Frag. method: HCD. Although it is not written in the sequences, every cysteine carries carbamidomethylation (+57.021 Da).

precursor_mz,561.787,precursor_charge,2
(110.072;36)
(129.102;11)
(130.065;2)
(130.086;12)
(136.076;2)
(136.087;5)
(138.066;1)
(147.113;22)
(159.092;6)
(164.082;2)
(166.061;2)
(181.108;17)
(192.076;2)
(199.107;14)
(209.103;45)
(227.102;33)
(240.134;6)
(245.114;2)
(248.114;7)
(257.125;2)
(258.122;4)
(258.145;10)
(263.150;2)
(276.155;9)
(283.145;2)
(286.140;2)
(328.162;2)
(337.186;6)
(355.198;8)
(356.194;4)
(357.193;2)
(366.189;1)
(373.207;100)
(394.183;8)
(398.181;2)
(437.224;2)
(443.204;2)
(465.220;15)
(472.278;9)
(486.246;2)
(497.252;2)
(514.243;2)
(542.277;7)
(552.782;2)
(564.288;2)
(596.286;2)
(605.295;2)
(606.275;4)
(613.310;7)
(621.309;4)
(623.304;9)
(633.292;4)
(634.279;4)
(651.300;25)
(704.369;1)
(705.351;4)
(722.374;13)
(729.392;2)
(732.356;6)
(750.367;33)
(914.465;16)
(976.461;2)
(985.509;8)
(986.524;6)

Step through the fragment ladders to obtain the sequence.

The precursor ion (m/z 561.787, charge 2+) has a neutral mass of 1121.559 Da.

Stepping through the y ions from the C-terminus, beginning from water plus a proton (19.018):
y1 147.113: +128.095 = K
y2 276.155: +129.042 = E
y3 373.207: +97.052 = P
y4 472.278: +99.071 = V
y6 729.392: +257.114 = a gap that could be A + W, or E + Q
y8 914.465: +185.073 = a gap that could be A + N, or G + Q
y9 985.509: +71.044 = A
Mass difference, last y ion to MH+: 137.06 = H

b ladder from the N-terminus, baseline proton = 1.007:
b2 209.103: +208.096 = a gap that could be A + H
b4 394.183: +185.080 = a gap that could be A + N, or G + Q
b5 465.220: +71.037 = A
b6 651.300: +186.080 = W
b7 750.367: +99.067 = V
b9 976.461: +226.094 = a gap that could be E + P
Interval from the last b ion to the full peptide (MH+ less H2O): 128.10 = K

Combined: HA<185.080>AWVPEK. These steps give only the mass of each gap.

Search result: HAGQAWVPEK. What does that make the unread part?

185.080 = GQ (calculated 185.080)
Peptide mass: 1121.562 Da (calculated).

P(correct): 0.99
Peaks accounted for: 147.11 is y1 | 276.16 is y2 | 373.21 is y3 | 472.28 is y4 | 729.39 is y6 | 914.47 is y8 | 985.51 is y9 | 209.10 is b2 | 394.18 is b4 | 465.22 is b5 | 651.30 is b6 | 750.37 is b7 | 976.46 is b9 | 129.10 is y1-H2O | 130.09 is y1-NH3 | 258.15 is y2-H2O | 355.20 is y3-H2O | 356.19 is y6-H2O^2 | 248.11 is b3-H2O | 633.29 is b6-H2O | 634.28 is b6-NH3 | 732.36 is b7-H2O | 181.11 is a2 | 366.19 is a4 | 437.22 is a5 | 623.30 is a6 | 722.37 is a7 | 552.78 is precursor-H2O^2 | 199.11 is internal PE-CO | 227.10 is internal PE | 257.13 is internal AGQ | 258.12 is internal AW | 328.16 is internal AGQA | 357.19 is internal AWV | 443.20 is internal GQAW | 110.07 is immonium H | 159.09 is immonium W